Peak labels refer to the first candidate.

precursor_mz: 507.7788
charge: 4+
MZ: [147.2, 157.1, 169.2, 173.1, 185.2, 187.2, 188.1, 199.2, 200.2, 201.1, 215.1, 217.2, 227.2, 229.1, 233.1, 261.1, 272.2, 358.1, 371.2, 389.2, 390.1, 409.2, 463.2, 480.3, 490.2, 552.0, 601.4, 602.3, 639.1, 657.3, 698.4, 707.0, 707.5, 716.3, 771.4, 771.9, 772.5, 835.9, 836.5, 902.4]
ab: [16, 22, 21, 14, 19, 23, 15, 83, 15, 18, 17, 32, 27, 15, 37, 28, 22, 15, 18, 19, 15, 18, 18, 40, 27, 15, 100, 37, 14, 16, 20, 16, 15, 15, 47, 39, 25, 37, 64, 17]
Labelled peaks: y1 (147.2), a2 (199.2), b2 (227.2), b3 (358.1), y3-H2O (371.2), y3 (389.2), y5 (601.4), y5 iso1 (602.3), y16 3+ (639.1), y11 2+ or b11 2+ (657.3), y12 2+ (707.0), y6 (716.3), y13 2+ (771.4), y14 2+ (835.9)
Sequence: IIMEEVVKLEKDPDLEK
Est. probability: 99%
Alternatives: none in contention
PTMs: none; Chemical formula: C90H154N20O30S; Mass error: +0.0 ppm; Bond coverage: 9 of 16; Taxon: Homo sapiens; Measured neutral mass: 2027.086 Da

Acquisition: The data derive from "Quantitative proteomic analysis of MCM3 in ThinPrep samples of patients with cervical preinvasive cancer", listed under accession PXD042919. This sample is of Homo sapiens origin. Conditions of this sample: material: cervical cytology cells (ThinPrep liquid-based sample); method: Orbitrap Fusion Lumos, DDA. Cleavage enzyme: trypsin. MS2 resolution: low (0.5 m/z tolerance).